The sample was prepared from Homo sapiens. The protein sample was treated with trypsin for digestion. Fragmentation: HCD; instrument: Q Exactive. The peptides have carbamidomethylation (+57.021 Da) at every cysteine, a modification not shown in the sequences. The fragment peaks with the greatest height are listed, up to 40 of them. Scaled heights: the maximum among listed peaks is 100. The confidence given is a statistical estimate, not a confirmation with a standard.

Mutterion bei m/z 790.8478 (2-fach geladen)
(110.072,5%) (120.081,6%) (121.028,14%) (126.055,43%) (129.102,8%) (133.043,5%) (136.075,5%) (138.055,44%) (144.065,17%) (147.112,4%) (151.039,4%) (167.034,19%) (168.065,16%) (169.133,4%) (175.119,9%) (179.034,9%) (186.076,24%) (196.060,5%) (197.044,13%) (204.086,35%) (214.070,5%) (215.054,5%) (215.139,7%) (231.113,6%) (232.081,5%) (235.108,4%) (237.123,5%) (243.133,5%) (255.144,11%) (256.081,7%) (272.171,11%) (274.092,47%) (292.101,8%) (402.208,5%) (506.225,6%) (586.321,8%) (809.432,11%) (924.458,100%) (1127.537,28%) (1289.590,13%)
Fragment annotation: 120.081 [F immonium] | 138.055 [HexNAc fragment] | 144.065 [HexNAc fragment] | 168.065 [HexNAc-2H2O] | 175.119 [y1] | 186.076 [HexNAc-H2O] | 204.086 [HexNAc] | 235.108 [a2] | 255.144 [y2-NH3] | 272.171 [y2] | 274.092 [NeuAc-H2O] | 292.101 [NeuAc] | 402.208 [y3-NH3] | 506.225 [b5] | 809.432 [y7] | 924.458 [Y0] | 1127.537 [Y1]
Match: DFT[+656.2276]AAFPR (probable)
PTMs: O-linked sugar of composition HexNAc1Hex1NeuAc1 on T3
Error: +2.1 ppm
Backbone bonds with an ion: 4 of 7
Species: Homo sapiens